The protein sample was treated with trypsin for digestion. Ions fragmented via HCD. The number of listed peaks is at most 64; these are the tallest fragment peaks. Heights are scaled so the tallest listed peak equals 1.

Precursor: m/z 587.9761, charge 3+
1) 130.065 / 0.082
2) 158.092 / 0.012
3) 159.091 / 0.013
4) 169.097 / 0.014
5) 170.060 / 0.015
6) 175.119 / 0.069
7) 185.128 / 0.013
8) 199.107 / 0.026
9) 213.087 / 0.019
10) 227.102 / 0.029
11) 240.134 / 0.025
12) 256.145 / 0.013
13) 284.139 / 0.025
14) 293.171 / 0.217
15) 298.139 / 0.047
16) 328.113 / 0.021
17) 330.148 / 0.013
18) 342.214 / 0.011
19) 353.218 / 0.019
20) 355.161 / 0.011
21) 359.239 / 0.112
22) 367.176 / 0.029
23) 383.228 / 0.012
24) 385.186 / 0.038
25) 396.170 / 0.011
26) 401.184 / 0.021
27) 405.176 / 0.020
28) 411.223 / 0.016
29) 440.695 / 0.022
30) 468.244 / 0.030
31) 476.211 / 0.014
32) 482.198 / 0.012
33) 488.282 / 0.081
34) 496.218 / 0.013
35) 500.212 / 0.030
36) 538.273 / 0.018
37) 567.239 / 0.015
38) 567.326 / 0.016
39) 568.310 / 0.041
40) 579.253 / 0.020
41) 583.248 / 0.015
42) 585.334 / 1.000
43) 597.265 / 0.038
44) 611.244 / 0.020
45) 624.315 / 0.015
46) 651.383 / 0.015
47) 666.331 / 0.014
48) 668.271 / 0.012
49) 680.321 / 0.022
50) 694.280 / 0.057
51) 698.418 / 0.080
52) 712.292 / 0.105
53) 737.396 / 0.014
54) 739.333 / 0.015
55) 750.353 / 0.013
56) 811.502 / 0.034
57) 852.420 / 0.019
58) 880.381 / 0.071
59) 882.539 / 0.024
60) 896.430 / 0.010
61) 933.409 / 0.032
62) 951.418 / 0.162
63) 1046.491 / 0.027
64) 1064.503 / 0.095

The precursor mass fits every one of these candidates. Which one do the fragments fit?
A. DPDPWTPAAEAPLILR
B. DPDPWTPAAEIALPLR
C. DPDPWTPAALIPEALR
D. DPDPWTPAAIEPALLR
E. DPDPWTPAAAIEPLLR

Candidate C. b and y ions that find a matching peak: 9 for A, 9 for B, 15 for C, 11 for D and 9 for E.

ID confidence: confident
Annotated peaks: 158.092 y1-17 | 159.091 W immonium | 169.097 internal PA | 175.119 y1 | 185.128 internal AL | 199.107 internal TP | 213.087 b2 | 227.102 internal PE | 240.134 internal PAA | 256.145 internal PW-28 | 284.139 internal PW | 293.171 y5^2 | 298.139 internal PEA | 328.113 b3 | 342.214 y3-17 | 353.218 internal PAAL | 359.239 y3 | 367.176 internal PWT-18 | 385.186 internal PWT | 411.223 internal IPEA | 488.282 y4 | 496.218 internal PDPW | 500.212 internal DPWT | 567.326 y5-18 | 568.310 y5-17 | 583.248 a5 | 585.334 y5 | 597.265 internal PDPWT | 611.244 b5 | 624.315 internal PWTPAA | 694.280 b6-18 | 698.418 y6 | 712.292 b6 | 811.502 y7 | 880.381 b8 | 882.539 y8 | 933.409 b9-18 | 951.418 b9 | 1046.491 b10-18 | 1064.503 b10